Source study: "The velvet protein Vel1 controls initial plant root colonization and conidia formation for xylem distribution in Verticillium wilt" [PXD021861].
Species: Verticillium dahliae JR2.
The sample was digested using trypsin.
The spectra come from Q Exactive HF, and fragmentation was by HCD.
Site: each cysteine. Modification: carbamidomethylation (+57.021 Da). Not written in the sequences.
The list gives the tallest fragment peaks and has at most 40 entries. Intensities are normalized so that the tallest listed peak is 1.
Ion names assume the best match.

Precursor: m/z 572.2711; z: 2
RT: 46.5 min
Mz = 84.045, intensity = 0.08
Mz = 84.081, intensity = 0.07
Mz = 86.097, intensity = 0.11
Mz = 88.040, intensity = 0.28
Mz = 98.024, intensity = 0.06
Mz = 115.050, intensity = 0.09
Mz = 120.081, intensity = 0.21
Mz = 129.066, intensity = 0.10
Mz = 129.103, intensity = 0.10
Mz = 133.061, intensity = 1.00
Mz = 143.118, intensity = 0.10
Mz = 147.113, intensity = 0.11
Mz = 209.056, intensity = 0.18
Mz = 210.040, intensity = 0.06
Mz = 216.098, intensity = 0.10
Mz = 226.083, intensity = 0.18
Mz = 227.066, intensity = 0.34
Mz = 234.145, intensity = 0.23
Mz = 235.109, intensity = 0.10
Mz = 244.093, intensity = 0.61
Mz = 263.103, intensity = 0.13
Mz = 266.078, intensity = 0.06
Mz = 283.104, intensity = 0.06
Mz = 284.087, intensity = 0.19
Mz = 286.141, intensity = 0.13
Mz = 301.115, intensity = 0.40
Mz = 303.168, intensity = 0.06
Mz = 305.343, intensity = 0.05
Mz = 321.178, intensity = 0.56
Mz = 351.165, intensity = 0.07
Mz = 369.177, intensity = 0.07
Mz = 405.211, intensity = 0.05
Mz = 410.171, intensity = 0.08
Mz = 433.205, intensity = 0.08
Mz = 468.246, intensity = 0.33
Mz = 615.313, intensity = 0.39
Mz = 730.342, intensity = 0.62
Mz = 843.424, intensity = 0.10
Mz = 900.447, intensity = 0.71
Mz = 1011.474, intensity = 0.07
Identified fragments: 147.113 [y1] | 234.145 [y2] | 321.178 [y3] | 468.246 [y4] | 615.313 [y5] | 730.342 [y6] | 843.424 [y7] | 900.447 [y8] | 244.093 [b2] | 301.115 [b3] | 129.103 [y1-H2O] | 303.168 [y3-H2O] | 1011.474 [y9-NH3] | 226.083 [b2-H2O] | 227.066 [b2-NH3] | 283.104 [b3-H2O] | 284.087 [b3-NH3] | 88.040 [a1] | 216.098 [a2] | 235.109 [internal-FS] | 263.103 [internal-DF] | 286.141 [internal-GID] | 410.171 [internal-DFF] | 433.205 [internal-GIDF] | 84.045 [Q-NH3 immonium] | 84.081 [K-NH3 immonium] | 86.097 [L/I immonium] | 120.081 [F immonium]
ID: DQGIDFFSSK
Match confidence: 99%
Formula: C51H74N12O18
Explained intensity: 77%
Bond coverage: 8 of 9
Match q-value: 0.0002
Precursor neutral mass: 1142.528 Da